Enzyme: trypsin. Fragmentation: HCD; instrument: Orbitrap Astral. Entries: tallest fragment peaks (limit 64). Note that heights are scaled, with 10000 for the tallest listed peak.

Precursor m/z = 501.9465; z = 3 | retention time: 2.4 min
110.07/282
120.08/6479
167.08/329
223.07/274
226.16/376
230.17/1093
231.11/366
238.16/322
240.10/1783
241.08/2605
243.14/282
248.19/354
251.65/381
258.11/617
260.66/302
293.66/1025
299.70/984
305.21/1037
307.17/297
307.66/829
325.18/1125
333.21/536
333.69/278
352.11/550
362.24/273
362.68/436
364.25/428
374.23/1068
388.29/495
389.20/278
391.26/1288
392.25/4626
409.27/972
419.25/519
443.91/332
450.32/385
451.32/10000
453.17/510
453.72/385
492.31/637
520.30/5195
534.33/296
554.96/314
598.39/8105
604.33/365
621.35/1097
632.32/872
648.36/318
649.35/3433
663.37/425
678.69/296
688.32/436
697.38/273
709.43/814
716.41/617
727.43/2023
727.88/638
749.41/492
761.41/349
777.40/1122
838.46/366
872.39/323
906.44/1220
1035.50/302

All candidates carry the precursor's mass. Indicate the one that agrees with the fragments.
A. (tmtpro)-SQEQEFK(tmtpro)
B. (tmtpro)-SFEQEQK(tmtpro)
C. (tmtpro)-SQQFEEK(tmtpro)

The answer is (tmtpro)-SQEQEFK(tmtpro), option A. Matched b and y fragment ions: 10 for A, 3 for B and 5 for C.

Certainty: 0.99
Fragment ions: 120.08 (F immonium), 226.16 (y1^2+), 240.10 (internal QE-18), 258.11 (internal QE), 299.70 (y2^2+), 305.21 (tag ion), 364.25 (a1), 392.25 (b1), 419.25 (y4-18^2+), 451.32 (y1), 492.31 (a2), 520.30 (b2), 598.39 (y2), 621.35 (a3), 632.32 (b3-17), 649.35 (b3), 709.43 (y3-18), 727.43 (y3), 749.41 (a4), 777.40 (b4), 838.46 (y4-17), 906.44 (b5), 1035.50 (b6-18)